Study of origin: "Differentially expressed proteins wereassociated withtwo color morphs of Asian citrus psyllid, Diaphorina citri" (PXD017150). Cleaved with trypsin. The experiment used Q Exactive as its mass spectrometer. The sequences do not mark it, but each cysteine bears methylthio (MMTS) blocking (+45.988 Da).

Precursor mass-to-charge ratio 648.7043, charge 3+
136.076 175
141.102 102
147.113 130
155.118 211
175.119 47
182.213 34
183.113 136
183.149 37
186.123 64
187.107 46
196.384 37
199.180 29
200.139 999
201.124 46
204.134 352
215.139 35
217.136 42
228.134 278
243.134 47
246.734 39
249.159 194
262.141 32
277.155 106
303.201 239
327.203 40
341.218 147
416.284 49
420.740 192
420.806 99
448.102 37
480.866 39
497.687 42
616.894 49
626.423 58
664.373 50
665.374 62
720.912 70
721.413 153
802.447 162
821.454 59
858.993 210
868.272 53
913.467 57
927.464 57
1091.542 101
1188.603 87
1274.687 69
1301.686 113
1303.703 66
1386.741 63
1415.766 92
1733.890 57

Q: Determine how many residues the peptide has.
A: Its length is 17 residues.

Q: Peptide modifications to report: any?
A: Negative.

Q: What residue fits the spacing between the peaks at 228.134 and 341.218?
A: For a gap of 113.084, the match is leucine or isoleucine (L/I), with residue mass 113.084.

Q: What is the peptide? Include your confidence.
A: NILYLFDRPGEPLIVGK (very strong)

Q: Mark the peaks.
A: 136.076 [imm. Y] | 147.113 [y1] | 186.123 [y2-H2O] | 187.107 [y2-NH3] | 200.139 [a2] | 204.134 [y2] | 228.134 [b2] | 249.159 [internal LY-CO] | 277.155 [internal LY] | 303.201 [y3] | 341.218 [b3] | 416.284 [y4] | 626.423 [y6] | 664.373 [y12^2] | 720.912 [y13^2] | 802.447 [y14^2] | 821.454 [b14^2] | 858.993 [y15^2]